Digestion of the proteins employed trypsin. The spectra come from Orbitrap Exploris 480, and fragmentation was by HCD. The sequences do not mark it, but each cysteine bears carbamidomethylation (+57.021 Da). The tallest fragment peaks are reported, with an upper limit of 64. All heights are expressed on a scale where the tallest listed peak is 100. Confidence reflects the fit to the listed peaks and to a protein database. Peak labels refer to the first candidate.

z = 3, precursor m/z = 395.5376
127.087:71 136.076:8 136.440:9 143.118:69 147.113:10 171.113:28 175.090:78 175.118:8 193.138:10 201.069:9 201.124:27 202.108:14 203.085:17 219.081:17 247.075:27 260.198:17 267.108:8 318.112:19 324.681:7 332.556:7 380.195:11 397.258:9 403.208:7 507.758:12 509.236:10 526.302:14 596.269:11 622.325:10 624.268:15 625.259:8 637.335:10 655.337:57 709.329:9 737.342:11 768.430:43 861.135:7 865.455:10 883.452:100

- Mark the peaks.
    143.118 a2
  147.113 y1
  171.113 b2
  175.090 int AM-CO
  203.085 int AM
  219.081 int MD-CO
  247.075 int MD
  260.198 y2
  267.108 int EH
  318.112 int AMD
  380.195 int EHL
  397.258 y3
  507.758 y8(2+)
  509.236 int IEEH
  526.302 y4
  637.335 y5-H2O
  655.337 y5
  768.430 y6
  865.455 y7-H2O
  883.452 y7

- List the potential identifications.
  VAMDIEEHLK
ID confidence: 0.99

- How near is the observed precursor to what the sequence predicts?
  Theoretical m/z 395.5375; mass error +0.2 ppm.

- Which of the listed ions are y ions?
  y1, y2, y3, y4, y5, y6, y7 and y8.

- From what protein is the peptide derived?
  P-type domain-containing protein (RvY_19025-1, A0A1D1WAE7, Ramazzottius varieornatus), residues 635 to 644.

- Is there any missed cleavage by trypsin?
  No.